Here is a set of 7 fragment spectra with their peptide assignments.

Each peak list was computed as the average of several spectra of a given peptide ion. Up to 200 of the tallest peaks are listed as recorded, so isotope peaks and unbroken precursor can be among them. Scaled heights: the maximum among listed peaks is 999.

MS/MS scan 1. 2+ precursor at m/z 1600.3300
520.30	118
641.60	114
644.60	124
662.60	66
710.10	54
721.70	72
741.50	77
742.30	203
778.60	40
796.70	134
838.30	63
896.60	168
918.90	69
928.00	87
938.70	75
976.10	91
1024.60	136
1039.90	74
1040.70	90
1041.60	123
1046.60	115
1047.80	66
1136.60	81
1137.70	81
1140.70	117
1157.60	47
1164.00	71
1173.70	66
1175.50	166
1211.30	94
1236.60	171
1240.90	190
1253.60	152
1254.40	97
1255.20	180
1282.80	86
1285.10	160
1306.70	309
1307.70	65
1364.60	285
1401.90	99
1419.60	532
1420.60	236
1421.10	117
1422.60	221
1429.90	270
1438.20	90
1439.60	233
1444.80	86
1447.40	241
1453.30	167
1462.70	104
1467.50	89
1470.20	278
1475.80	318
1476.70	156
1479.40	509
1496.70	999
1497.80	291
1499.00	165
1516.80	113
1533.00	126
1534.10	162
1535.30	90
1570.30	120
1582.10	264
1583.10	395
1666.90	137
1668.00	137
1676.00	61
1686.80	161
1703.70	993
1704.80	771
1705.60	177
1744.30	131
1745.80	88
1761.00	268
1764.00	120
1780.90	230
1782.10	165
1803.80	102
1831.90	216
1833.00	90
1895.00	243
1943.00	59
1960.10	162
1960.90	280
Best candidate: HIGPDAAQQQEMLNAVGAQSLNALTGQIVPK - confident
Matched peaks:
520.30,b5+
742.30,y7+
838.30,y8-NH3+
938.70,y19-H2O++
1040.70,y10+
1046.60,b10+
1136.60,y11-NH3+
1157.60,b11-H2O+
1164.00,b23-H2O++
1175.50,b11+
1240.90,y12+
1306.70,b12+
1307.70,b12+ isotope
1419.60,b13+
1420.60,b13+ isotope
1439.60,y14+
1496.70,y15+
1497.80,y15+ isotope
1516.80,b14-NH3+
1666.90,y17+
1668.00,y17+ isotope
1686.80,b16-NH3+
1703.70,b16+
1704.80,b16+ isotope
1780.90,y18+
1782.10,y18+ isotope
1831.90,b18+
1833.00,b18+ isotope
1943.00,b19-NH3+

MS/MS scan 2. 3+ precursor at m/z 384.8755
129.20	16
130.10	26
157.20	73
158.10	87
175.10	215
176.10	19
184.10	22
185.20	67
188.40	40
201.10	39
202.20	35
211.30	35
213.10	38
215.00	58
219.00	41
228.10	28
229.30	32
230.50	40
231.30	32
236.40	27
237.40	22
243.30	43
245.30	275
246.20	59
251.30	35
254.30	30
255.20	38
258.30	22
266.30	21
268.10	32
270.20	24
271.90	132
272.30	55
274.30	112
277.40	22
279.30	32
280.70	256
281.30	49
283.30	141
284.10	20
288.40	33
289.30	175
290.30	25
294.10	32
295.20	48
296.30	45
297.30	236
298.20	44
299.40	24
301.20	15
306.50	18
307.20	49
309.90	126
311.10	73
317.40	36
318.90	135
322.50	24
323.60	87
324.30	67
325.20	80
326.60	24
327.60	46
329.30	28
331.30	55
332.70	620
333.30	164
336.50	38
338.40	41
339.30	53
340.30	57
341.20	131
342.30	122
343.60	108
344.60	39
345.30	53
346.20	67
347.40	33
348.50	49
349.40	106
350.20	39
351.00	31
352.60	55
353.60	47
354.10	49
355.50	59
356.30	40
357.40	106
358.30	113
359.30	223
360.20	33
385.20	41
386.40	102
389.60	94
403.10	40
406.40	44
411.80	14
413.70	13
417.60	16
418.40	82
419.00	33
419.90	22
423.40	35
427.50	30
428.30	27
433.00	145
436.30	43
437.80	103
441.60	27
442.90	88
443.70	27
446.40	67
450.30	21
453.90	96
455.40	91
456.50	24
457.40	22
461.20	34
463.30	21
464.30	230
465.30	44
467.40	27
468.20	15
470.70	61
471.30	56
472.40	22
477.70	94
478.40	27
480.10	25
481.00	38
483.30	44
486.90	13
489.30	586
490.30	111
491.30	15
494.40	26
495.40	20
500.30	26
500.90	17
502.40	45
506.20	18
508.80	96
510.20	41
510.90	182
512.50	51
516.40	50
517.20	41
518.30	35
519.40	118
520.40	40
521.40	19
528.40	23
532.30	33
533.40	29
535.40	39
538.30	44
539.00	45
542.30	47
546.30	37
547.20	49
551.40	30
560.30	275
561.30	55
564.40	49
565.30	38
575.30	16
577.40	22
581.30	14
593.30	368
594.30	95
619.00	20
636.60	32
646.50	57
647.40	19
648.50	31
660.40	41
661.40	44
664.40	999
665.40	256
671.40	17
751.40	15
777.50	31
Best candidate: LHGGVEAISNR - confident
Matched peaks:
158.10,y1-NH3+
175.10,y1+
245.30,y4++
280.70,y5++
289.30,y2+
297.30,b6++
332.70,b7++
433.00,b9++
464.30,b5+
465.30,b5+ isotope
489.30,y4+
490.30,y4+ isotope
560.30,y5+
561.30,y5+ isotope
593.30,b6+
594.30,b6+ isotope
664.40,b7+
665.40,b7+ isotope

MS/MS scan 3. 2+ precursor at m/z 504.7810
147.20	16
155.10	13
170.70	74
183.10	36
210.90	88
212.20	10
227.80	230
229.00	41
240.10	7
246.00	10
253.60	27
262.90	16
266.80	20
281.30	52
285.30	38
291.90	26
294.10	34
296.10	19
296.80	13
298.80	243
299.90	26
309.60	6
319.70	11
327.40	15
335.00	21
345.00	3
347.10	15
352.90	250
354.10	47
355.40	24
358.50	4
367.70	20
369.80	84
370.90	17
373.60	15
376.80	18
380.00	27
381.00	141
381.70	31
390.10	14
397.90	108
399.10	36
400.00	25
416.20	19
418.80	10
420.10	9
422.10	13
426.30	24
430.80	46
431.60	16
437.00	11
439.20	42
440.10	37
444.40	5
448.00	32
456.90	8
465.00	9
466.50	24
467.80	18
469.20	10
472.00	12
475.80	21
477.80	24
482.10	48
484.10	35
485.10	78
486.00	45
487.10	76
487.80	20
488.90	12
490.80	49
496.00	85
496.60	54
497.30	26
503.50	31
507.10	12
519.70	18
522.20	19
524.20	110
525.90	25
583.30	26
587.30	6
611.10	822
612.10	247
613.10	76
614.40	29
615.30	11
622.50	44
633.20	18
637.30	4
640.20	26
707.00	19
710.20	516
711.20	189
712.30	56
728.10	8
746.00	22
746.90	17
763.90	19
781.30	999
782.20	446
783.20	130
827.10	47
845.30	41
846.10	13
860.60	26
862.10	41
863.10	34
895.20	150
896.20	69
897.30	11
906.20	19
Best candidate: INAVSFMVK - confident
Matched peaks:
210.90,b2-NH3+
227.80,b2+
298.80,b3+
380.00,b4-H2O+
381.00,b4-NH3+
397.90,b4+
485.10,b5+
524.20,y4+
611.10,y5+
612.10,y5+ isotope
710.20,y6+
711.20,y6+ isotope
781.30,y7+
782.20,y7+ isotope
845.30,b8-NH3+
862.10,b8+
895.20,y8+
896.20,y8+ isotope

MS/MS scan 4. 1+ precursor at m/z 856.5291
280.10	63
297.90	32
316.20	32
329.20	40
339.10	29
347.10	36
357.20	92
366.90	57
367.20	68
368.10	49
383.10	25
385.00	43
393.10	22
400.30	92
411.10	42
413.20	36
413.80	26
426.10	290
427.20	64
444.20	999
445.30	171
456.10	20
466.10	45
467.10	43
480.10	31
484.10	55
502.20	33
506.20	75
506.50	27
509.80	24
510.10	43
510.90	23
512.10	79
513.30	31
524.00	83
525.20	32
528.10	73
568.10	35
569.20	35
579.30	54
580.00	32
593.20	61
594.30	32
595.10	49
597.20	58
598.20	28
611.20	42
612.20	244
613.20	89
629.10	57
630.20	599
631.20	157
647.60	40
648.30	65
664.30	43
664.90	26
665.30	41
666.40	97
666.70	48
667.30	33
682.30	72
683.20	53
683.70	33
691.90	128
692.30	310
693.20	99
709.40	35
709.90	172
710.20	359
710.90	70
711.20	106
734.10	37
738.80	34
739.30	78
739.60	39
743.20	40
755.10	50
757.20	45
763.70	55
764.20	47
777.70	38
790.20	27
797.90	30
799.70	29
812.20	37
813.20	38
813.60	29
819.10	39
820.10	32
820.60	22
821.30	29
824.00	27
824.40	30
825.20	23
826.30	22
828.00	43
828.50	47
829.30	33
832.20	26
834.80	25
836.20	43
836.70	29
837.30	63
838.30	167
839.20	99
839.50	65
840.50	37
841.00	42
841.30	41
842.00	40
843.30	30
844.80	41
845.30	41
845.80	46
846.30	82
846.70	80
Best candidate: IIWPTVK - confident
Matched peaks:
426.10,y4-H2O+
427.20,y4-H2O+ isotope
444.20,y4+
445.30,y4+ isotope
612.20,y5-H2O+
613.20,y5-H2O+ isotope
630.20,y5+
631.20,y5+ isotope
692.30,b6-H2O+
693.20,b6-H2O+ isotope
710.20,b6+
838.30,precursor-H2O+

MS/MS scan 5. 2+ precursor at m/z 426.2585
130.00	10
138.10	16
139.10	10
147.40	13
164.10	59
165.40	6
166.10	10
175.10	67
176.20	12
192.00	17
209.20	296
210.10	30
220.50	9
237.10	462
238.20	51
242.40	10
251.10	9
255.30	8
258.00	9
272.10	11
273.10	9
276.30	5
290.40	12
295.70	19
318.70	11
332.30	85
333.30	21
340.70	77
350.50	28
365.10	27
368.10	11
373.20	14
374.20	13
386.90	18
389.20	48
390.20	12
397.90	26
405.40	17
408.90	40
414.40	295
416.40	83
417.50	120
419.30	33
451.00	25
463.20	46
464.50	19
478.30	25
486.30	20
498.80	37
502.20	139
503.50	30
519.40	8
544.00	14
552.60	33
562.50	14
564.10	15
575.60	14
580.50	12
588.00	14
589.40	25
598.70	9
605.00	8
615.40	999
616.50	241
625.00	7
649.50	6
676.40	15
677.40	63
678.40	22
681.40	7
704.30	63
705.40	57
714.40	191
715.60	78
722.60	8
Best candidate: HVLLVDR - confident
Matched peaks:
175.10,y1+
209.20,a2+
237.10,b2+
332.30,b3-H2O+
389.20,y3+
390.20,y3+ isotope
417.50,precursor-H2O++
463.20,b4+
502.20,y4+
615.40,y5+
616.50,y5+ isotope
677.40,b6+
678.40,b6+ isotope
714.40,y6+
715.60,y6+ isotope

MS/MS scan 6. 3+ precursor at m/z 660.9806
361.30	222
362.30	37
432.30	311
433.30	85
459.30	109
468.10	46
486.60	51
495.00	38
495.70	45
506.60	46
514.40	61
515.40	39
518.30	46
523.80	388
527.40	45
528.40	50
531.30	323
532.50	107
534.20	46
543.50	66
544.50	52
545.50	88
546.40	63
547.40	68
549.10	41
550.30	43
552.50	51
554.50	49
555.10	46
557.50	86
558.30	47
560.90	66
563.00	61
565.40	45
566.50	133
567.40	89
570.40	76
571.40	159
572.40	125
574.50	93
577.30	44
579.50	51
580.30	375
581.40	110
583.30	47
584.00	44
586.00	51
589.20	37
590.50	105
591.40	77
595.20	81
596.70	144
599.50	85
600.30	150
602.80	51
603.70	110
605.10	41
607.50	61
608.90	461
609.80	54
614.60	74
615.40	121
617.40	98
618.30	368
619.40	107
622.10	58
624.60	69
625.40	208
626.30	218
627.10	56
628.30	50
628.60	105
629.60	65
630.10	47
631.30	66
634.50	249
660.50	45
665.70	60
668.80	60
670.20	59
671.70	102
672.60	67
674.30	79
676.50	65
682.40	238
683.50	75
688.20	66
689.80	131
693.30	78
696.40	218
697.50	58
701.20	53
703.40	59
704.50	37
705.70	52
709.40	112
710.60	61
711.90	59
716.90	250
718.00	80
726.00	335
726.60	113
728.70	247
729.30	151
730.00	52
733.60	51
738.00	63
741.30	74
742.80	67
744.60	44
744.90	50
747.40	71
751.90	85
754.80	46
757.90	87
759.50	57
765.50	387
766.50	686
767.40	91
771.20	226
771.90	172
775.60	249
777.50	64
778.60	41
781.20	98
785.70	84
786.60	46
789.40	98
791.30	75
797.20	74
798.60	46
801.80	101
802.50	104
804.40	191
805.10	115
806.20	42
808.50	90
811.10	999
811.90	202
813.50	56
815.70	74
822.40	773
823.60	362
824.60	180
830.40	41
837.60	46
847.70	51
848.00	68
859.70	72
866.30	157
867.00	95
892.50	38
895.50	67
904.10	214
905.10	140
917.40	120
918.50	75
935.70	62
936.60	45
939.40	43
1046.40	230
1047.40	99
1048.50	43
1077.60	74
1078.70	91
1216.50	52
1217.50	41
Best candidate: M[+15.9949]HIDEFQELGFSVAWR - confident
Matched peaks:
361.30,y2+
362.30,y2+ isotope
432.30,y3+
433.30,y3+ isotope
459.30,b7++ or y8-H2O++
523.80,b8++
531.30,y4+
571.40,b9-H2O++
580.30,b9++
608.90,b10++
618.30,y5+
619.40,y5+ isotope
682.40,b11++
726.00,b12++
765.50,y6+
766.50,b13-H2O++
775.60,b13++
789.40,b6+
804.40,y7-H2O+
811.10,b14++
822.40,y7+
823.60,y7+ isotope
904.10,b15++
917.40,b7+ or y15++
1046.40,b8+
1047.40,b8+ isotope
1216.50,b10+
1217.50,b10+ isotope

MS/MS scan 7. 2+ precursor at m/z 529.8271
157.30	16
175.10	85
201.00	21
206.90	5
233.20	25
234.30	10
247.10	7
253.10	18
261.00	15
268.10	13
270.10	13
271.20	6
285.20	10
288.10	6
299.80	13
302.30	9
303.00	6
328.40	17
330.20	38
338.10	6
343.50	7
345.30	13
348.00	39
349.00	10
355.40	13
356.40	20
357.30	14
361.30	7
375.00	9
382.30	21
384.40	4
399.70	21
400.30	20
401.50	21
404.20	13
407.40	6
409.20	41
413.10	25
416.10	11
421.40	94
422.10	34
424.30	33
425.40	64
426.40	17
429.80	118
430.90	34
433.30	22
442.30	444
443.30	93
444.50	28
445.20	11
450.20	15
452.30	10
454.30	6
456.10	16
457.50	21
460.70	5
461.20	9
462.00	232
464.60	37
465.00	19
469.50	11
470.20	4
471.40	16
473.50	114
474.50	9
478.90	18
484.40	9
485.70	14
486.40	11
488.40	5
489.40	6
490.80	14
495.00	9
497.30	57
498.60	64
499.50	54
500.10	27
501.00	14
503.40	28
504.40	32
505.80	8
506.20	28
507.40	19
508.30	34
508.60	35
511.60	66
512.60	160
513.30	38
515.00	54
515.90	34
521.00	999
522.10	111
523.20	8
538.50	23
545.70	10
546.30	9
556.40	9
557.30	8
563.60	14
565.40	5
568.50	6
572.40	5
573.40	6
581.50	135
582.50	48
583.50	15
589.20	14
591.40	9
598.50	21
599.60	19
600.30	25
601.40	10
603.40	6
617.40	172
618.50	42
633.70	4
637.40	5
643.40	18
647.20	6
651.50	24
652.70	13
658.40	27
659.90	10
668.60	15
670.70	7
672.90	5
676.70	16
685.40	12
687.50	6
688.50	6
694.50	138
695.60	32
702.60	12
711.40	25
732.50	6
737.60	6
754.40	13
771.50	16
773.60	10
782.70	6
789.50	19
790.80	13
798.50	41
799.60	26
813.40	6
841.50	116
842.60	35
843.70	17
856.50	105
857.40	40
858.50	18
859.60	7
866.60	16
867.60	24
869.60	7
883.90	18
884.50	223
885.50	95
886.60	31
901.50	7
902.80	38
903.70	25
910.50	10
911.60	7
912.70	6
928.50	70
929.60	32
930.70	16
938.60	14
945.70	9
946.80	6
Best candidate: LSFIRPGLR - confident
Matched peaks:
175.10,y1+
201.00,b2+
330.20,b3-H2O+
429.80,y7++
442.30,y4+
473.50,y8++
521.00,precursor-H2O++
581.50,y5-NH3+
582.50,y5-NH3+ isotope
598.50,y5+
600.30,b5-NH3+
601.40,b5-NH3+ isotope
617.40,b5+
618.50,b5+ isotope
694.50,y6-NH3+
695.60,y6-NH3+ isotope
711.40,y6+
841.50,y7-NH3+
842.60,y7-NH3+ isotope
856.50,a8+
867.60,b8-NH3+
884.50,b8+
885.50,b8+ isotope
928.50,y8-NH3+
929.60,y8-NH3+ isotope

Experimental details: The sample material stems from Escherichia coli. Tandem mass spectra were obtained by CID. Expect fragment mass errors of up to 0.5 m/z.